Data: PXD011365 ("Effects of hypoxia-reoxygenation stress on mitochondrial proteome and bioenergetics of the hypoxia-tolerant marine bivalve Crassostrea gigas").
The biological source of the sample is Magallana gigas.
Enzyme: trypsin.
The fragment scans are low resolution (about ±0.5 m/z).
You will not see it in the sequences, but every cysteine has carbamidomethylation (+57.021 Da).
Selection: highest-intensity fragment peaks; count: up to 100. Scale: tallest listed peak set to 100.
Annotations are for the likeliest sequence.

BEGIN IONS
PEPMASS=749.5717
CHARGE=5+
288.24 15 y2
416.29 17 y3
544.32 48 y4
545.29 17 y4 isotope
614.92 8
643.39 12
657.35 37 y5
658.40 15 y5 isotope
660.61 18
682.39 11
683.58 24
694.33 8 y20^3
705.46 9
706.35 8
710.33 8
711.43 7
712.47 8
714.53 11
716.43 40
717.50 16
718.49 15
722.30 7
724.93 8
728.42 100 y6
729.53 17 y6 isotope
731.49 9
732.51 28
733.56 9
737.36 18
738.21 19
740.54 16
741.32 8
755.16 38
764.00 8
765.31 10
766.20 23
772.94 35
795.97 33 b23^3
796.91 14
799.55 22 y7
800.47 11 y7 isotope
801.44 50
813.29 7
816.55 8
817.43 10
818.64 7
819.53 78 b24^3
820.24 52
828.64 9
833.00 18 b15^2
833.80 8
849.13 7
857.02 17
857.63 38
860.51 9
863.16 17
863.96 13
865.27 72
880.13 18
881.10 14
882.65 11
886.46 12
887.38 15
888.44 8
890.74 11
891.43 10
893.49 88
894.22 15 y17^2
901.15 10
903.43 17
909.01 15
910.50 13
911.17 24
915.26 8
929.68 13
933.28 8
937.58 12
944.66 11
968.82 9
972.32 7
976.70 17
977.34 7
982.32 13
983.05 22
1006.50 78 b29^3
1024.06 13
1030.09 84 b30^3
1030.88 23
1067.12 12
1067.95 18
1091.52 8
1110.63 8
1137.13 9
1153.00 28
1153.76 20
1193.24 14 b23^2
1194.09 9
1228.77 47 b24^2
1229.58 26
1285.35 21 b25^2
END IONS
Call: LADDVDLEQVAQETHGHVGADLAALCSEAALQQIR 0.99
Chemical formula: C157H255N47O57S; Intensity explained: 34%; Bond coverage: 11 of 34; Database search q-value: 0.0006; Precursor neutral mass: 3742.822 Da; Residues whose order the peaks leave open: L1-H15, G16-V18, G19-A23, C26-E28, I34-R35